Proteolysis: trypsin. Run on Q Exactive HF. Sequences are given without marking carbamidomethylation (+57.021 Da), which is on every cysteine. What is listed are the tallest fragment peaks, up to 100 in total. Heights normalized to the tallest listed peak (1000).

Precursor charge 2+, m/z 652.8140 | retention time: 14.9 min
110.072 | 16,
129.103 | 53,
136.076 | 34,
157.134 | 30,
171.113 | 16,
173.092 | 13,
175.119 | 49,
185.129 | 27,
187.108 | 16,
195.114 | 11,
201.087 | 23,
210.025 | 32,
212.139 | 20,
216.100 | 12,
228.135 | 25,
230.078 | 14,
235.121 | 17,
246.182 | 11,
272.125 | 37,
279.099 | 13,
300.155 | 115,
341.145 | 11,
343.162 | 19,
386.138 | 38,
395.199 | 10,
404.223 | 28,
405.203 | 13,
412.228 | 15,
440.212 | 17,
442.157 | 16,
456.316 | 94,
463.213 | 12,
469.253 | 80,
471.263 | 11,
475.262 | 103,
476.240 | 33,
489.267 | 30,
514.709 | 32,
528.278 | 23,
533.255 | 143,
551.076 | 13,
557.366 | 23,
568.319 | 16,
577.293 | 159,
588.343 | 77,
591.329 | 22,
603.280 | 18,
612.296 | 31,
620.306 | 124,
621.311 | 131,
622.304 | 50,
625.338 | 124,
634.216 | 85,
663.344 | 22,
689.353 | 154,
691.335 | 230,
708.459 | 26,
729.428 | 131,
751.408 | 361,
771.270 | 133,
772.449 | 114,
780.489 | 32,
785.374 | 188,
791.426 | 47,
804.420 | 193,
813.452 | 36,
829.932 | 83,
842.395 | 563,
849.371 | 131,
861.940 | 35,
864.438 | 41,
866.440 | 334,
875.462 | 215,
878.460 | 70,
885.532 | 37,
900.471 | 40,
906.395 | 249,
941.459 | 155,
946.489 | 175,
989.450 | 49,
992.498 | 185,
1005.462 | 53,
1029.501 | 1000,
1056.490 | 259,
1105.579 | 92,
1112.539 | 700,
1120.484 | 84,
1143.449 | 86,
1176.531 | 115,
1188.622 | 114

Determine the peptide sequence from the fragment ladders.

For precursor m/z 652.8140 and charge 2+: neutral mass 1303.613 Da.

Series: y; read from: C-terminus; start: water plus a proton (19.018):
y1 175.119: +156.101 = R
y 404.223: +229.104 = perhaps Q + T (order unknown)
y 475.262: +71.039 = A
y 588.343: +113.081 = L/I
y 751.408: +163.065 = Y
y 866.440: +115.032 = D
y 1029.501: +163.061 = Y
y 1176.531: +147.030 = M(+15.99)
Step from the final y ion to the whole peptide (MH+): 128.09 = K

Sequence with mass gaps: KM[Oxidation]YDYLA[gap 229.104]R. Each L may be isoleucine.

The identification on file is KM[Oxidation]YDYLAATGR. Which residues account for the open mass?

- ATG: calculated 229.106, observed 229.104
Total: 1303.623 Da calculated, 1303.613 Da from the precursor.

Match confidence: almost certain
Peaks accounted for:
  136.076 Imm-Y
  175.119 y_1
  212.139 b_2-CH4SO
  404.223 y_4
  442.157 int(YDY)
  475.262 y_5
  588.343 y_6
  751.408 y_7
  866.440 y_8
  1029.501 y_9
  1112.539 y_10-CH4SO
  1176.531 y_10